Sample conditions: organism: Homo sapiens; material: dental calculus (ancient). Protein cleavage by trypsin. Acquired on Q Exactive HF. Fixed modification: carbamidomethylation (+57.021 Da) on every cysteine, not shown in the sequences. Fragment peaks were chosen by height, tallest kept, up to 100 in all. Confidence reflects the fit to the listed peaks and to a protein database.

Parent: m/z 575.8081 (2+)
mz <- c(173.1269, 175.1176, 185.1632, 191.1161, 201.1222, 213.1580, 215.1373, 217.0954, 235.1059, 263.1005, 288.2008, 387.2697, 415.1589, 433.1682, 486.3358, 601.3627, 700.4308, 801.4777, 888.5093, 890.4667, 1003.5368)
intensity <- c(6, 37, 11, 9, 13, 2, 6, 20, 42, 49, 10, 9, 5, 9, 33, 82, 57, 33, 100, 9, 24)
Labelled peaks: 175.1176 (y1), 288.2008 (y2), 387.2697 (y3), 486.3358 (y4), 601.3627 (y5), 700.4308 (y6), 801.4777 (y7), 888.5093 (y8), 1003.5368 (y9), 263.1005 (b2), 433.1682 (b4-18), 235.1059 (a2), 173.1269 (internal TV-28), 185.1632 (internal VL-28), 201.1222 (internal TV), 213.1580 (internal VL)
Putative peptide: FDSTVDVVLR (very high)
Modified residues: none; Mass error: -1.2 ppm; Bonds covered: 9 of 9; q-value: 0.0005; Precursor neutral mass: 1149.602 Da